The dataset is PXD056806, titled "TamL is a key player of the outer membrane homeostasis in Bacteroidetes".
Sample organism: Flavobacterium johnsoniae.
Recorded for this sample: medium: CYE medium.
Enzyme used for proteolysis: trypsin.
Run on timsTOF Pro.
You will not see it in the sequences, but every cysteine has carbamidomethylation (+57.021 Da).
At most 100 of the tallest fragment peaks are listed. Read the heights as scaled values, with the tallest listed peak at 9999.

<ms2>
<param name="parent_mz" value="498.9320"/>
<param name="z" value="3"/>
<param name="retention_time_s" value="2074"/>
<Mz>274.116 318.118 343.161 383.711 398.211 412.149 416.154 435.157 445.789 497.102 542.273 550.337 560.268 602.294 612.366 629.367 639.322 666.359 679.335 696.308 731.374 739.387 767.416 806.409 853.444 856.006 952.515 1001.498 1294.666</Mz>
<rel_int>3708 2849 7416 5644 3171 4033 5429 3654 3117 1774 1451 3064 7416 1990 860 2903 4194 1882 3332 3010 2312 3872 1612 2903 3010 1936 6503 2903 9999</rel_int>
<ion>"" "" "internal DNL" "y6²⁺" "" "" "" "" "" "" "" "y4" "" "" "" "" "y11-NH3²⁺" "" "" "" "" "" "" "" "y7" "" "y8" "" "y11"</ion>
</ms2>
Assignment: TVDNLVSTDKQFK - 0.90
PTMs: none
Calculated monoisotopic mass: 1493.7726 Da
Explained intensity: 38%
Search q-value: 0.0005